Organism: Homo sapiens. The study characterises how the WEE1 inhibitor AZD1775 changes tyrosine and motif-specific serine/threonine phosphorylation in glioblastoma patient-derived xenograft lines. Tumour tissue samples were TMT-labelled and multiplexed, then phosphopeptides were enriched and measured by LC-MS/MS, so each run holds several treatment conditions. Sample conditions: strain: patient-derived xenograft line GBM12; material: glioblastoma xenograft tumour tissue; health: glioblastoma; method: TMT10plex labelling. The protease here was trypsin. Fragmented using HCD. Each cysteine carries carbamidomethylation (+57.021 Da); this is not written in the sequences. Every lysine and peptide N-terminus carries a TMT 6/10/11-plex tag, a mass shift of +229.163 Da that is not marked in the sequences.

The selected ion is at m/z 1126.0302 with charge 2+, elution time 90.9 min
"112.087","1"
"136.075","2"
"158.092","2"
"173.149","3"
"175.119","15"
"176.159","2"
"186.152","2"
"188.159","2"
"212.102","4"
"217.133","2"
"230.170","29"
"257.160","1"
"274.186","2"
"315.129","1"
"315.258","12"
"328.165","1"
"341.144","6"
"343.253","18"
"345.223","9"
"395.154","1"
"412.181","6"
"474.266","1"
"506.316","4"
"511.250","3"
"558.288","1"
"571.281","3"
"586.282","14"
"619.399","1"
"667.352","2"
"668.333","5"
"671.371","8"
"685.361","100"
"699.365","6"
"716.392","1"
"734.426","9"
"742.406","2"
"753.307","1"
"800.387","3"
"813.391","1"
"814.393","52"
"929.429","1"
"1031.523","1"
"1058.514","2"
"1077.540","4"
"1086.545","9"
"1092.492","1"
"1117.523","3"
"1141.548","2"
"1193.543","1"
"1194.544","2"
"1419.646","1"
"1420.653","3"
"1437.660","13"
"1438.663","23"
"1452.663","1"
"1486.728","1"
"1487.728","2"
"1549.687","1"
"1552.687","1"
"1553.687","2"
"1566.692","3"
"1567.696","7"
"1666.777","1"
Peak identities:
m/z 175.119: y1 +R
m/z 274.186: y2 +V
m/z 345.223: y3 +A
m/z 474.266: y4 +E
m/z 685.361: y6 +PN
m/z 800.387: y7 +D
m/z 929.429: y8 +E
m/z 1092.492: y9 +Y
m/z 1193.543: y10 +T
m/z 1437.660: y12 +PF
m/z 1552.687: y13 +D
m/z 343.253: b1 +I
m/z 586.282: b2 +Y(ph)
m/z 699.365: b3 +I
m/z 814.393: b4 +D
m/z 1058.514: b6 +PF
m/z 1566.692: b10
m/z 158.092: y1-NH3
m/z 257.160: y2-NH3
m/z 571.281: y5-NH3
m/z 667.352: y6-H2O
m/z 668.333: y6-NH3
m/z 1419.646: y12-H2O
m/z 1141.548: b7-H2O
m/z 315.258: a1
m/z 558.288: a2
m/z 671.371: a3
m/z 1117.523: prec-NH3^2+
m/z 212.102: internal-PN
m/z 315.129: internal-NEA
m/z 341.144: internal-PNE
m/z 412.181: internal-PNEA
m/z 511.250: internal-PNEAV
m/z 753.307: internal-PFTYED
m/z 112.087: Imm-R-NH3
m/z 136.075: Imm-Y
m/z 230.170: tag ion
m/z 1194.544: y10 iso1
m/z 1438.663: y12 iso1
m/z 1553.687: y13 iso1
Sequence: IY(ph)IDPFTYEDPNEAVR
Posterior probability: 0.99
Next best: none in contention
Mods: phosphorylation on Y2 | Chemical formula: C97[13C]4H149N21[15N]O34P | Mass error: +0.4 ppm | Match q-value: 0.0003 | Observed mass: 2250.046 Da | Stretches of unproven order: P5-F6, P11-N12